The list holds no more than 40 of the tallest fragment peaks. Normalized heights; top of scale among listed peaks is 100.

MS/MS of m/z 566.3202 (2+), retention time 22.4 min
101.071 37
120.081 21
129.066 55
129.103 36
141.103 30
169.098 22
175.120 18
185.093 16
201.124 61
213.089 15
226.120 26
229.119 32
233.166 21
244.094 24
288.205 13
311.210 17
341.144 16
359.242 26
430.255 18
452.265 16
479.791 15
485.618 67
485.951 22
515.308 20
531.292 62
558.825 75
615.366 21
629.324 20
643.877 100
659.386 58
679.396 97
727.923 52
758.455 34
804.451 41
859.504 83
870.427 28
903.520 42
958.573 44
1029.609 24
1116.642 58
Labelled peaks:
ion	m/z
y7	804.451
y8 +V	903.520
y8++	452.265
b2 +DI	229.119
b6	629.324
y1-H2O	129.103
a2	201.124
Candidate peptides:
* DIVSDVVEKK, probability 90%
Precursor error: +6.7 ppm
Bonds covered: 3 of 9
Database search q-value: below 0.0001
Protein: Uncharacterized protein (MMP1498, Q6LX54)
Organism: Methanococcus maripaludis
Observed mass: 1130.626 Da
Probable co-eluting peptide: GADPAGISAVTVKGDIAR, charge 3, m/z 566.65; its peaks: b2 129.066, y1 175.120, b3 244.094, y3 359.242, y5 531.292, y6 659.386, y7 758.455, y8 859.504, y9 958.573, y10 1029.609, y11 1116.642

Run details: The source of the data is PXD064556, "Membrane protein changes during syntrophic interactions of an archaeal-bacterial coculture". The study's record names Nitratidesulfovibrio vulgaris str. Hildenborough and Methanococcus maripaludis S2. Recorded for this sample: material: whole cells; medium: CCMA medium, anaerobic, 37 °C; time: stationary phase. The digest was prepared with trypsin. Spectra were acquired by HCD fragmentation; the instrument was Orbitrap Exploris 480.